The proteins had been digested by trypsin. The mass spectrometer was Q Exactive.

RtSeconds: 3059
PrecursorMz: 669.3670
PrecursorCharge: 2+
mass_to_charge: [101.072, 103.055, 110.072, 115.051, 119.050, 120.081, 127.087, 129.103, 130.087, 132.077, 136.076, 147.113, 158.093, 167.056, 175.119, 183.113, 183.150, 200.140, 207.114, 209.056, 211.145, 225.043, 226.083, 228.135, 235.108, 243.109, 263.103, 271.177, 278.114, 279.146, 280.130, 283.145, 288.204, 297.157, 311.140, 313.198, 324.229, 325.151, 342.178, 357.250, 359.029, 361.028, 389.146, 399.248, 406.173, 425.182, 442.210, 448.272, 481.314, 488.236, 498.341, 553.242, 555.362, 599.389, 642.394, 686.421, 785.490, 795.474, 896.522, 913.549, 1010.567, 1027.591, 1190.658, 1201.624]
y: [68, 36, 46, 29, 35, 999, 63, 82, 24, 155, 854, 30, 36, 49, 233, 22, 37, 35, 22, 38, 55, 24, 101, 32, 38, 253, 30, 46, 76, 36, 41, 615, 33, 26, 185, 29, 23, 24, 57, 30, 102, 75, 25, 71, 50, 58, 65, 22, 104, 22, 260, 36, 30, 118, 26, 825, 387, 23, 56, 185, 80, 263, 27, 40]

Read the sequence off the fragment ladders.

Precursor record: m/z 669.3670 | charge 2+ | neutral mass 1336.719 Da.

Stepping through the y ions from the C-terminus, beginning from water plus a proton (19.018):
y1 175.119: +156.101 = R
y2 288.204: +113.085 = L/I
y4 498.341: +210.137 = a gap that could be L/I + P
y5 599.389: +101.048 = T
y6 686.421: +87.032 = S
y7 785.490: +99.069 = V
y8 913.549: +128.059 = Q
y9 1027.591: +114.042 = N
y10 1190.658: +163.067 = Y
What is left from the last y ion to MH+: 147.07 = F

b series | from N-terminus | start H+ (1.007):
b2 311.140: +310.133 = a gap that could be F + Y
b3 425.182: +114.042 = N
b4 553.242: +128.060 = Q

Partial sequence: FYNQVST<210.137>LR. L = Leu or Ile.

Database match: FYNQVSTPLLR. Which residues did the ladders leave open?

PL accounts for the 210.137 gap (calc. 210.137).
Whole peptide: calculated 1336.714 Da, measured 1336.719.

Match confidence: near certain
Explained peaks: immonium Q (101.072); immonium F (120.081); immonium Y (136.076); y(1)-NH3 (158.093); y(1) (175.119); int(PL-CO) (183.150); int(QV-CO) (200.140); int(PL) (211.145); int(QV) (228.135); int(NQ) (243.109); y(2)-NH3 (271.177); int(YN) (278.114); a(2) (283.145); y(2) (288.204); b(2) (311.140); int(PLL) (324.229); int(NQV) (342.178); int(YNQ) (406.173); b(3) (425.182); y(8)-H2O 2+ (448.272); y(4)-NH3 (481.314); y(4) (498.341); b(4) (553.242); y(5) (599.389); y(6) (686.421); y(7) (785.490); y(8)-NH3 (896.522); y(8) (913.549); y(9)-NH3 (1010.567); y(9) (1027.591); y(10) (1190.658)